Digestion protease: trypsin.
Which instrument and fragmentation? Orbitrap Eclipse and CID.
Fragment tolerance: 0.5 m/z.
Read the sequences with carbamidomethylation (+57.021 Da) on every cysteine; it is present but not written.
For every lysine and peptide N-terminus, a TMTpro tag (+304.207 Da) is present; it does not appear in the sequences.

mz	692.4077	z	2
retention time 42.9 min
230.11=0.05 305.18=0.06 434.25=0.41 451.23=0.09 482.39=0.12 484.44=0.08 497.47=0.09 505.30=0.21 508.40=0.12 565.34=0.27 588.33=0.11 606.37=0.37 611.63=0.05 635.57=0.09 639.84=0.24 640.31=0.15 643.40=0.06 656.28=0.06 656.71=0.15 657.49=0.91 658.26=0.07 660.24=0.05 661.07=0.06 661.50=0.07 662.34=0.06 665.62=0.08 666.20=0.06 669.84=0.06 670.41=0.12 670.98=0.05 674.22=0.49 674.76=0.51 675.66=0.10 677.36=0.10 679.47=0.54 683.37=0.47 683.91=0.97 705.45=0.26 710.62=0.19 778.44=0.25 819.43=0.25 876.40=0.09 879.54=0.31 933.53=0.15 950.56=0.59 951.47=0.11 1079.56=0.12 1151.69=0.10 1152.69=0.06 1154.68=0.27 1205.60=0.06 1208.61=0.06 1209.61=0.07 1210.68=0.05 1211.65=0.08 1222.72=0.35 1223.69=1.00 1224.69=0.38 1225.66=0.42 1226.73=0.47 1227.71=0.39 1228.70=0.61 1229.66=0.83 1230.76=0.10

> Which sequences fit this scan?
* EATVNGGK, 0.99

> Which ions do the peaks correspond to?
b1 at 434.25; y1 at 451.23; b2 at 505.30; y2 at 508.40; y3 at 565.34; b3-18 at 588.33; b3 at 606.37; y4-18 at 661.50; y4 at 679.47; prec-18^2 at 683.37; b4 at 705.45; y5 at 778.44; b5 at 819.43; b6 at 876.40; y6 at 879.54; b7 at 933.53; y7 at 950.56; y7 iso1 at 951.47

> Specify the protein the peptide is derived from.
Putative arginine/ornithine binding protein (KY5_5402c, A0A291QF40), residues 311 to 318.

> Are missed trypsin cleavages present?
Zero missed sites.